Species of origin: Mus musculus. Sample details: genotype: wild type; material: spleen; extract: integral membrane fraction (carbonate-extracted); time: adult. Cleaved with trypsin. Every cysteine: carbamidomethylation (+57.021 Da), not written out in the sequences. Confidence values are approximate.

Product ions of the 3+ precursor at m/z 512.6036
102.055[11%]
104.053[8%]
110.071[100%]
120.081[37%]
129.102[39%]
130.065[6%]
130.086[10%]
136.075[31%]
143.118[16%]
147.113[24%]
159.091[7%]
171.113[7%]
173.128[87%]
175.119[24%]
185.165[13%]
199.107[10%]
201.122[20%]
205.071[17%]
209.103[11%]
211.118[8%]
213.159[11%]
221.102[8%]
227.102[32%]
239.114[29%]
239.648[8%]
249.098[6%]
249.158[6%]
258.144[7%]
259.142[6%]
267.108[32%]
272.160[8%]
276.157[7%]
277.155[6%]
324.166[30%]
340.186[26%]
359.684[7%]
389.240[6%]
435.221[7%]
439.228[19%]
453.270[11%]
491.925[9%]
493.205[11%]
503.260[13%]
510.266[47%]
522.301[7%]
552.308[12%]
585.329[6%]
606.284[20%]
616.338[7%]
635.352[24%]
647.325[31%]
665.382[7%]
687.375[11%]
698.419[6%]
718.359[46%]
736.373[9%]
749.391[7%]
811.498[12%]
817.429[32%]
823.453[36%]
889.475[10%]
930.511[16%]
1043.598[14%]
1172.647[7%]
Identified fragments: {"y1": 175.119, "y3": 439.228, "y4": 510.266, "y5": 647.325, "y5++": 324.166, "y6": 718.359, "y6++": 359.684, "y7": 817.429, "y8": 930.511, "y9": 1043.598, "y9++": 522.301, "y10": 1172.647, "y11++": 635.352, "b2": 267.108, "b4": 493.205, "b5": 606.284, "b8": 889.475, "y2-NH3": 259.142, "b2-H2O": 249.098, "a1": 102.055, "a2": 239.114, "int(VA-CO)": 143.118, "int(VA)": 171.113, "int(LV-CO)": 185.165, "int(PE-CO)": 199.107, "int(AH)": 209.103, "int(LV)": 213.159, "int(PE)": 227.102, "int(PEL)": 340.186, "int(PELL)": 453.270, "H immonium": 110.071, "Y immonium": 136.075}
Proposed peptides:
  (fo)-THPELLVAHAYTR | 80%
  T(fo)HPELLVAHAYTR | 5%
Measured neutral mass: 1534.789 Da